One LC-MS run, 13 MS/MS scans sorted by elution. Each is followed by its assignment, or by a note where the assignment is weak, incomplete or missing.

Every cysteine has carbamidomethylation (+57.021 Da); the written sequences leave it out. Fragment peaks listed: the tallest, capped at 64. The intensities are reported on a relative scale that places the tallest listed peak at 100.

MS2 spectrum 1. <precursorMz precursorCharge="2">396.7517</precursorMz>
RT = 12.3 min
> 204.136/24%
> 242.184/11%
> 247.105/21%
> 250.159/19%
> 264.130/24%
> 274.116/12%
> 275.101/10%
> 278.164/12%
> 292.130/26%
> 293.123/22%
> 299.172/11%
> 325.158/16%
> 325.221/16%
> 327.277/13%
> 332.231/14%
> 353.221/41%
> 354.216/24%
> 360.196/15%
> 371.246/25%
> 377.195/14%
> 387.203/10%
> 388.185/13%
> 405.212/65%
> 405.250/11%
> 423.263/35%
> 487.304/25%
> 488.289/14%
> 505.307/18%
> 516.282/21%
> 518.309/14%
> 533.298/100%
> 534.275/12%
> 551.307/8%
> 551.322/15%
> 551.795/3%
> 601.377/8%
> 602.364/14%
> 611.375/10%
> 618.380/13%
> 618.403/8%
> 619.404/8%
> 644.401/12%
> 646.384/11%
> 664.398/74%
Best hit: no reliable match

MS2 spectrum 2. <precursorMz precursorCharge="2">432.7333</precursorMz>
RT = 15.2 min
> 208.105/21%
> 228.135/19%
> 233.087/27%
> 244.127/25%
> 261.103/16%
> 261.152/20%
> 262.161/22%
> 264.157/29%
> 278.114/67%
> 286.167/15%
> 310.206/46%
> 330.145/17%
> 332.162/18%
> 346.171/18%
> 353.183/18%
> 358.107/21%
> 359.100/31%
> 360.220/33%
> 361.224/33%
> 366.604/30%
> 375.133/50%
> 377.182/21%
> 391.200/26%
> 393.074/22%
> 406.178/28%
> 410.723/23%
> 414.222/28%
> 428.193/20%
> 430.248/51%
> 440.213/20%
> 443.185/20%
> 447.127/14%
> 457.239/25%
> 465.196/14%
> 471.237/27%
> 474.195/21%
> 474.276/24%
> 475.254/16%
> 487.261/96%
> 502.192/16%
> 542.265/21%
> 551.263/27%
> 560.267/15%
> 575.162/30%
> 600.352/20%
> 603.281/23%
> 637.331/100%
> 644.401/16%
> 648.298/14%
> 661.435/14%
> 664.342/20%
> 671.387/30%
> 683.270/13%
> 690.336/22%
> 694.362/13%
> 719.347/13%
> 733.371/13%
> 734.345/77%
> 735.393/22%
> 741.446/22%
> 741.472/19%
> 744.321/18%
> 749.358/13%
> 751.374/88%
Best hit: LNYNVNK
ID confidence: moderate
Fragment assignments:
> 208.105/21% [?]
> 228.135/19% [b2]
> 233.087/27% [?]
> 244.127/25% [y2-NH3]
> 261.103/16% [?]
> 261.152/20% [y2]
> 262.161/22% [?]
> 264.157/29% [?]
> 278.114/67% [?]
> 286.167/15% [?]
> 310.206/46% [?]
> 330.145/17% [?]
> 332.162/18% [?]
> 346.171/18% [?]
> 353.183/18% [?]
> 358.107/21% [?]
> 359.100/31% [?]
> 360.220/33% [y3]
> 361.224/33% [?]
> 366.604/30% [?]
> 375.133/50% [?]
> 377.182/21% [internal YNV]
> 391.200/26% [b3]
> 393.074/22% [?]
> 406.178/28% [?]
> 410.723/23% [?]
> 414.222/28% [?]
> 428.193/20% [?]
> 430.248/51% [?]
> 440.213/20% [?]
> 443.185/20% [?]
> 447.127/14% [?]
> 457.239/25% [y4-NH3]
> 465.196/14% [?]
> 471.237/27% [?]
> 474.195/21% [?]
> 474.276/24% [y4]
> 475.254/16% [?]
> 487.261/96% [?]
> 502.192/16% [?]
> 542.265/21% [?]
> 551.263/27% [?]
> 560.267/15% [?]
> 575.162/30% [?]
> 600.352/20% [?]
> 603.281/23% [?]
> 637.331/100% [y5]
> 644.401/16% [?]
> 648.298/14% [?]
> 661.435/14% [?]
> 664.342/20% [?]
> 671.387/30% [?]
> 683.270/13% [?]
> 690.336/22% [?]
> 694.362/13% [?]
> 719.347/13% [?]
> 733.371/13% [?]
> 734.345/77% [y6-NH3]
> 735.393/22% [?]
> 741.446/22% [?]
> 741.472/19% [?]
> 744.321/18% [?]
> 749.358/13% [?]
> 751.374/88% [y6]

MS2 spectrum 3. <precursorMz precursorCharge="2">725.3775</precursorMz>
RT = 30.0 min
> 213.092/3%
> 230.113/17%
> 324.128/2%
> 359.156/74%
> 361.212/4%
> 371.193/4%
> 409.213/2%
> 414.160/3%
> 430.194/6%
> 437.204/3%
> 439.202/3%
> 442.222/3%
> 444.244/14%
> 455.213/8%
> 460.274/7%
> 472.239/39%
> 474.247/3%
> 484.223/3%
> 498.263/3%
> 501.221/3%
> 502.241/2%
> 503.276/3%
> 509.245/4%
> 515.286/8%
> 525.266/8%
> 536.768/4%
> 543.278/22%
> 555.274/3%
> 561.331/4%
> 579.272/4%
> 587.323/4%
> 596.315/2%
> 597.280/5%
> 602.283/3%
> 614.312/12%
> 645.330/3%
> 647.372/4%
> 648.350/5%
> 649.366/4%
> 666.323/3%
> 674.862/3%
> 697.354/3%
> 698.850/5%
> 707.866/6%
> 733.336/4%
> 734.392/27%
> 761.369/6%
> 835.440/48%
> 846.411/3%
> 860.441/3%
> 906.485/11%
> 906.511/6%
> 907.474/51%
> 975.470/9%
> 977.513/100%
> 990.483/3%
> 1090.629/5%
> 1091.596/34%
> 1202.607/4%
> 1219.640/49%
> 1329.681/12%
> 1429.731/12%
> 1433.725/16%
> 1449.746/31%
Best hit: unidentified
A peptide near this m/z would explain some peaks: TQEIAATSSTVNVK, charge 2, m/z 724.88; its peaks: 230.113 is b2, 359.156 is b3, 472.239 is b4, 543.278 is b5, 614.312 is b6, 647.372 is y6, 906.485 is y9

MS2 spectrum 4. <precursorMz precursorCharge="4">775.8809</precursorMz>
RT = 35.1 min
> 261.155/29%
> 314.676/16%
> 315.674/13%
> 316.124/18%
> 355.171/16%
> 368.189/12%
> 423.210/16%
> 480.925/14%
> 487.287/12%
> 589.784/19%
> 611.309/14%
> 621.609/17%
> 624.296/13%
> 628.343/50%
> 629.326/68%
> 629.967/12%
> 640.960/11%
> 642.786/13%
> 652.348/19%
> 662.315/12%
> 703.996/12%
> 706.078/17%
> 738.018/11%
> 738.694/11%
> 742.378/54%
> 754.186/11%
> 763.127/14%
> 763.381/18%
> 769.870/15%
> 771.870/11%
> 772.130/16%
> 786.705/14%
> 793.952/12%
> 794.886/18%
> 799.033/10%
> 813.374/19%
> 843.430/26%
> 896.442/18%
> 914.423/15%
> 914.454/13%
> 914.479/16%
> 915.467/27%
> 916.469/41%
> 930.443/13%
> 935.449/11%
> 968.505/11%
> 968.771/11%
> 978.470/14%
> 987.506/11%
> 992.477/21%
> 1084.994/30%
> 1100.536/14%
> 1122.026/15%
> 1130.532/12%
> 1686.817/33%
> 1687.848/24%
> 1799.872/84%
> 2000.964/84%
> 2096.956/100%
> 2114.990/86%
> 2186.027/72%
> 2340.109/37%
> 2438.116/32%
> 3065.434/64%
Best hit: no reliable match
A peptide near this m/z would explain some peaks: TTAQIHTNYRDGLDVNSNNAATNPNGVNK, charge 4, m/z 775.62; its peaks: 261.155 is y2, 628.343 is y6, 843.430 is y8, 1799.872 is b16, 2114.990 is b19, 2186.027 is b20

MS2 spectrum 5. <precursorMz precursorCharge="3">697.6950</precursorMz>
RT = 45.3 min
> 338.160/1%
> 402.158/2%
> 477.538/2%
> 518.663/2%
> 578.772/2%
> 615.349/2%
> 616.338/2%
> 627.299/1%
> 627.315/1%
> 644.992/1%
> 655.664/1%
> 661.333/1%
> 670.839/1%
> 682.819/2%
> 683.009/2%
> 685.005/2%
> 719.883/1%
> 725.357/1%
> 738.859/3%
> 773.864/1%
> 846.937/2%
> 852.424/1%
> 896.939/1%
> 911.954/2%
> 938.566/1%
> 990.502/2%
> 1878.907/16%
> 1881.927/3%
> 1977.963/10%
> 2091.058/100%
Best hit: unassigned

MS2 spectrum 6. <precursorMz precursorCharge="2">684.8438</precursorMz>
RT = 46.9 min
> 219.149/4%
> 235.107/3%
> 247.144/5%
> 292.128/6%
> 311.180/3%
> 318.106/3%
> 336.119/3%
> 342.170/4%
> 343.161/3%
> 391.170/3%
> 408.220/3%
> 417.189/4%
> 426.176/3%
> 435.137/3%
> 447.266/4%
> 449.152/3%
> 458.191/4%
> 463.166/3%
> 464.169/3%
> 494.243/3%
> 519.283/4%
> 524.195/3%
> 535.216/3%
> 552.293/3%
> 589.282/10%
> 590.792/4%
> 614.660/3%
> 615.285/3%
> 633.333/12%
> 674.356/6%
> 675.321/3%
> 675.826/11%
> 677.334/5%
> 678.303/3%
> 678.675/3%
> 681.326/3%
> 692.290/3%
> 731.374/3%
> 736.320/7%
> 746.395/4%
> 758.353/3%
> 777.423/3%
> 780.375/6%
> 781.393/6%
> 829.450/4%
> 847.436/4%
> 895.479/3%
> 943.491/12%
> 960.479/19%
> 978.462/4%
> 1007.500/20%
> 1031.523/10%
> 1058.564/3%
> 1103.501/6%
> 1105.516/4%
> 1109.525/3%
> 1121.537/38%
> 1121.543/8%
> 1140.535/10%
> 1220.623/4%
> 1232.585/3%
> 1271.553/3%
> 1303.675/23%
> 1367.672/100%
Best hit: unknown

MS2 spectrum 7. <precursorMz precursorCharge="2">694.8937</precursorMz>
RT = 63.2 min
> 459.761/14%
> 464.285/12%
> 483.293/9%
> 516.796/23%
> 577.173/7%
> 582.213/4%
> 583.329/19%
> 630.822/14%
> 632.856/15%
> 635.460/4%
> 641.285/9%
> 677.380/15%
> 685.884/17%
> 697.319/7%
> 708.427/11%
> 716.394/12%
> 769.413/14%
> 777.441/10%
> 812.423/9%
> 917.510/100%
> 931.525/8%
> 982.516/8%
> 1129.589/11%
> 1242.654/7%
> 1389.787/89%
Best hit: unidentified

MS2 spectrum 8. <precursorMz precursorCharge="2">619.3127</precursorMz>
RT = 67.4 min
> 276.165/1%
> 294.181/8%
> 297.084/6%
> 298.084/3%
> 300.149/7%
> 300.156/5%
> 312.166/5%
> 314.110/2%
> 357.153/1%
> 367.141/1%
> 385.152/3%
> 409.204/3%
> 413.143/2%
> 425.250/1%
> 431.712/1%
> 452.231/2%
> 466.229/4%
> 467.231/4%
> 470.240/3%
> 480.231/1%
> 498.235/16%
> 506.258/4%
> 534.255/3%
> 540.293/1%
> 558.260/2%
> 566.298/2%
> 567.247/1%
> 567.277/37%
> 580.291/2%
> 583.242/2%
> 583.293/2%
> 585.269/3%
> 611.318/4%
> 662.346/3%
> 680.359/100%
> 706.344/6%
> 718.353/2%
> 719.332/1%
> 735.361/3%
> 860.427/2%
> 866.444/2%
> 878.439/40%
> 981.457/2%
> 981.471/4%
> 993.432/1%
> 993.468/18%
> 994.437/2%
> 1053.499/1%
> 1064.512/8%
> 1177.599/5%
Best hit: no confident match

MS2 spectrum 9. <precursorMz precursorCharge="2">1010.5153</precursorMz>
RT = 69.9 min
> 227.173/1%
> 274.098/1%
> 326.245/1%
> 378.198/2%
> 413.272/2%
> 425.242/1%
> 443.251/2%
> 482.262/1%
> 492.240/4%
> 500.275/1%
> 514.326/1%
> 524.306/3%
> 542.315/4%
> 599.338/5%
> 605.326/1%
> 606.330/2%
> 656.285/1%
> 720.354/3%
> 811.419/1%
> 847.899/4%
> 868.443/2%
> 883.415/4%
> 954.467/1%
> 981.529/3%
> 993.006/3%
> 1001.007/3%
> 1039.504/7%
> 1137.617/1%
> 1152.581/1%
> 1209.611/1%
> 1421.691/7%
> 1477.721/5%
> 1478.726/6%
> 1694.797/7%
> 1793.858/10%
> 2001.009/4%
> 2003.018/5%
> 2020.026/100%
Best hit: unassigned

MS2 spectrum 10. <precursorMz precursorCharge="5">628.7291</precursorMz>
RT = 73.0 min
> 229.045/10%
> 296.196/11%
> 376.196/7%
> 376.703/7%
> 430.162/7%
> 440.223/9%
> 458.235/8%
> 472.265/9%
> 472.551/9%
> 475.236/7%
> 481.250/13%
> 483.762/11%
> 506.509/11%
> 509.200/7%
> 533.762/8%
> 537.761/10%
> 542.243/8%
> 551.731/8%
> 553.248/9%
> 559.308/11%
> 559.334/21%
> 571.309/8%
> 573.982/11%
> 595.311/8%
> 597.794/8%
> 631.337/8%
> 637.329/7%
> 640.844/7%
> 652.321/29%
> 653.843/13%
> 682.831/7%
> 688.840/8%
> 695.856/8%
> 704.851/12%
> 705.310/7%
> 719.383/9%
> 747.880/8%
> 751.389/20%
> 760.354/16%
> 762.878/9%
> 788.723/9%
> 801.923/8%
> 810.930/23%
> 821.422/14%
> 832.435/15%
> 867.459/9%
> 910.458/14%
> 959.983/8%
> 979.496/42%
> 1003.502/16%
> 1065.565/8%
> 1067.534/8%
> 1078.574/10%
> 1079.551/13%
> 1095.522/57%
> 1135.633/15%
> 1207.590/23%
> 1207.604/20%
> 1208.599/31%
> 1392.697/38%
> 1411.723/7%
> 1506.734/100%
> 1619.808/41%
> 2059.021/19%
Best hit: unknown
A peptide near this m/z would explain some peaks: LTVPGNHFVVASGELINGQEVFSADHFKK, charge 5, m/z 628.93; its peaks: 559.334 is y4, 719.383 is b7, 832.435 is y7, 979.496 is y8, 1078.574 is y9, 1135.633 is b11, 1207.604 is y10, 1392.697 is y12, 1506.734 is y13, 1619.808 is y14

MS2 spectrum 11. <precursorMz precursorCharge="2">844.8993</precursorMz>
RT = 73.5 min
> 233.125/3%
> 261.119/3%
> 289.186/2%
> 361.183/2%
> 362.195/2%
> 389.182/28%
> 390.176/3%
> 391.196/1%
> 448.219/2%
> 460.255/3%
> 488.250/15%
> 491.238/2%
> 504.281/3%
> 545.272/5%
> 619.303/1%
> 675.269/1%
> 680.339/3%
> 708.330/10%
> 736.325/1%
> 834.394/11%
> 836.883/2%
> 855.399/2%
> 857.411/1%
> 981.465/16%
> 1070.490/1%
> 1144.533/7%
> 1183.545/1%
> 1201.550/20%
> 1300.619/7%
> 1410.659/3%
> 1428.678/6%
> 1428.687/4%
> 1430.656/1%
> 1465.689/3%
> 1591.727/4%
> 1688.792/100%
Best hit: unidentified

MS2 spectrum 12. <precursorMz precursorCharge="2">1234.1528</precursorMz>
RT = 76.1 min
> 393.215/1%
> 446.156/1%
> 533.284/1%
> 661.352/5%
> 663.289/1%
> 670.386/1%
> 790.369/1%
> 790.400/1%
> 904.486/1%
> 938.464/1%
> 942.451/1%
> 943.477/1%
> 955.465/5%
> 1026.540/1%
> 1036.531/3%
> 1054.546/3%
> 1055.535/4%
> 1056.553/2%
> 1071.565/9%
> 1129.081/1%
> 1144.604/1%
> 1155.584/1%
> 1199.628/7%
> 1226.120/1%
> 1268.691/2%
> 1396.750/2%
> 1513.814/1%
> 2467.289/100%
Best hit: none found

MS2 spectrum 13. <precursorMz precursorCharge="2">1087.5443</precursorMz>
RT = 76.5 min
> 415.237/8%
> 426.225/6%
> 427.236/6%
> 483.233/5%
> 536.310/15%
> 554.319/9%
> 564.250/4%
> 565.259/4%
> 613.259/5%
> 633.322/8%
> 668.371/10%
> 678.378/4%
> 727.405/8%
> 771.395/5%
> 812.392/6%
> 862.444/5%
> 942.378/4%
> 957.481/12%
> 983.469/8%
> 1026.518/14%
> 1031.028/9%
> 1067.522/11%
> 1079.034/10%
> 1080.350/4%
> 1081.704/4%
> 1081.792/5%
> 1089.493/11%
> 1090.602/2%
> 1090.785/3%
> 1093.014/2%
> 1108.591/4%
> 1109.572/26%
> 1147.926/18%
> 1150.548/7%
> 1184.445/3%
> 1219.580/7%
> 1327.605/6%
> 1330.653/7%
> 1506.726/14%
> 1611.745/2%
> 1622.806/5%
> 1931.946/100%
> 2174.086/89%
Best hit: no reliable match

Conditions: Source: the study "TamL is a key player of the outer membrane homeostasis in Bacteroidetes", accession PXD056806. Material from Flavobacterium johnsoniae was analysed. The protease used was trypsin. The instrument was timsTOF Pro.